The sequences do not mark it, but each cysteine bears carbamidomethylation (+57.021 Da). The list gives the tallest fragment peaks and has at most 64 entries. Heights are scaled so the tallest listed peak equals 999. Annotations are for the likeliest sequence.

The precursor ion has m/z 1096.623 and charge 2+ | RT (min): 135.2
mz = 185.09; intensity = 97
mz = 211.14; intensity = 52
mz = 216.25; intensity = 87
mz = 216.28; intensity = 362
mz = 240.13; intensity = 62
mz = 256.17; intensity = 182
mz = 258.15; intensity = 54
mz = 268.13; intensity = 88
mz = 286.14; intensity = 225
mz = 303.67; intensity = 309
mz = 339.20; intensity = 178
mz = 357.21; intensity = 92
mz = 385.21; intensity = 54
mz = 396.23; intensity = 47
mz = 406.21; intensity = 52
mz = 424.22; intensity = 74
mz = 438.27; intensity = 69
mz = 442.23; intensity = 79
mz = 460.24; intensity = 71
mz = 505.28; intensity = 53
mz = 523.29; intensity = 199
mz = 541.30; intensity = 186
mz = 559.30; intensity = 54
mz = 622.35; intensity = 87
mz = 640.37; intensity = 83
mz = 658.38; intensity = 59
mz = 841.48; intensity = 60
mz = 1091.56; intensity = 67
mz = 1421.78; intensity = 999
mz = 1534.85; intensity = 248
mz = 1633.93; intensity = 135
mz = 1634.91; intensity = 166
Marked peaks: y7 = 841.48 | y13 = 1421.78 | y14 = 1534.85 | y15 = 1633.93 | b5 = 460.24 | b6 = 559.30 | b7 = 658.38 | b2-H2O = 185.09 | b3-H2O = 286.14 | b4-H2O = 385.21 | b5-H2O = 442.23 | b6-H2O = 541.30 | b7-H2O = 640.37 | internal IP = 211.14 | internal TVG-H2O = 240.13 | internal VGV = 256.17 | internal TVG = 258.15 | internal TVGV = 357.21 | internal IPNI = 438.27
Top hit: TTTVGVVIPNIANAYFSILAK (good)
Formula: C102H166N24O29; Calculated monoisotopic mass: 2191.2253 Da; Share of listed intensity explained: 62%; Backbone bonds with an ion: 5 of 20; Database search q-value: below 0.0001; Protein match: Catabolite control protein A (ccpA, O07329); Residues: 64-84

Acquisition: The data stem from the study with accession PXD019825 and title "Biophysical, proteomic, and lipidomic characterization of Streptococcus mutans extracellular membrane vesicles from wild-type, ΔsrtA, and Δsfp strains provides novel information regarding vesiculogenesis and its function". Sample source (organism): Streptococcus mutans serotype C. The sample: material: cytoplasmic membrane; medium: Terleckyj defined medium; genotype: wild type. The digest was prepared with trypsin. These spectra were measured on Q Exactive HF.